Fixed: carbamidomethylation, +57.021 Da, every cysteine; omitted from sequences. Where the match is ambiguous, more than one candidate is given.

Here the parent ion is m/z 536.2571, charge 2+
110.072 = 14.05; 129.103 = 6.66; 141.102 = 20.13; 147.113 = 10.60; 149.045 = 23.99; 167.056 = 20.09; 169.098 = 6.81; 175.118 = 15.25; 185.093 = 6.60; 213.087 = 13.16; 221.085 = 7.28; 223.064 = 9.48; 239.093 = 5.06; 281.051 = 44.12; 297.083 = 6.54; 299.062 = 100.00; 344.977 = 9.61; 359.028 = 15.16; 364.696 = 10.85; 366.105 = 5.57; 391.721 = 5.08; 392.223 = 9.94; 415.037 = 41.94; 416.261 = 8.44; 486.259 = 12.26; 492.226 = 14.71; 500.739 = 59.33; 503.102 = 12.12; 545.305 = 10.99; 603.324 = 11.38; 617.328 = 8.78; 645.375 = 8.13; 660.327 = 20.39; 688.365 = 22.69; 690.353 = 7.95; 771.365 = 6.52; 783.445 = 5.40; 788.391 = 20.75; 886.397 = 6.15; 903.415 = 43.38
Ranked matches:
1. APDQDEIQR	high, 99%
Mods: none
Elemental formula: C43H70N14O18
Cleavages seen: 7 of 8
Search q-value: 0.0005
Source protein: Lysosomal protective protein (CTSA, P10619)
Protein positions: 29-37
Protein's organism: Homo sapiens
Precursor neutral mass: 1070.500 Da
Cleavage: one end was not made by the enzyme
Order not shown by the fragments: I7-Q8
Peaks accounted for: y_1 at 175.118, y_3 at 416.261, y_4 at 545.305, y_5 at 660.327, y_6 at 788.391, y_7 at 903.415, y_8++ at 500.739, b_2 at 169.098, y_6-NH3 at 771.365, y_7-NH3 at 886.397, y_8-NH3++ at 492.226, a_2 at 141.102

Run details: Sample origin: Homo sapiens. Sample conditions: material: skin. Proteolytic enzyme: trypsin. Fragmentation was carried out by HCD, with Orbitrap Exploris 480 as the instrument.